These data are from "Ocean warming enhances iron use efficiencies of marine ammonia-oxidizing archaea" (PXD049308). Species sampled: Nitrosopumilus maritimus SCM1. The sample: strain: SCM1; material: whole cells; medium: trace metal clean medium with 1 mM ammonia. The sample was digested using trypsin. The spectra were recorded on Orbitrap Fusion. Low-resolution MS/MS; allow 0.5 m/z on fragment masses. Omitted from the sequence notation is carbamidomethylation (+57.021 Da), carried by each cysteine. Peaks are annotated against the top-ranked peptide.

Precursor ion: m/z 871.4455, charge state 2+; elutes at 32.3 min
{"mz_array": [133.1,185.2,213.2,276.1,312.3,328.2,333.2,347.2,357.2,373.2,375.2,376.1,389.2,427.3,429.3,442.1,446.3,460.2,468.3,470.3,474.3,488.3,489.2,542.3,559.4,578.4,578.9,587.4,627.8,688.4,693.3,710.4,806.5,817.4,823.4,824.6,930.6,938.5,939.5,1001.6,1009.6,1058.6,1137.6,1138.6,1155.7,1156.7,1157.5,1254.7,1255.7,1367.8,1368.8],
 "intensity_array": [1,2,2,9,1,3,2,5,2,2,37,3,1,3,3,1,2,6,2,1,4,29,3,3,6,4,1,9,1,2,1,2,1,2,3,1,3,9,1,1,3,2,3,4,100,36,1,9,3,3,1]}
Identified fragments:
333.2: y3+ +DAK
446.3: y4+ +I
688.4: y6+ +NQ
817.4: y7+ +E
930.6: y8+ +L
1058.6: y10+ +GA
1155.7: y11+ +P
578.4: y11++
1254.7: y12+ +V
1367.8: y13+ +L
276.1: b2+ +CD
375.2: b3+ +V
488.3: b4+ +L
587.4: b5+ +V
429.3: y4-NH3+
1137.6: y11-H2O+
1138.6: y11-NH3+
357.2: b3-H2O+
470.3: b4-H2O+
133.1: a1+
347.2: a3+
460.2: a4+
559.4: a5+
376.1: b3+ iso1
489.2: b4+ iso1
1156.7: y11+ iso1
1255.7: y12+ iso1
1368.8: y13+ iso1
Best hit: CDVLVPGALENQIDAK (99%)
Modified residues: only the fixed ones
Precursor mass error: +2.8 ppm
Matched intensity: 85%
Bond coverage: 10 of 15
Source protein: Glutamate dehydrogenase (Nmar_1312, A9A2G9)
Location: 295-310
Measured neutral mass: 1740.876 Da
Residues whose order the peaks leave open: C1-D2, G7-A8, N11-Q12, D14-K16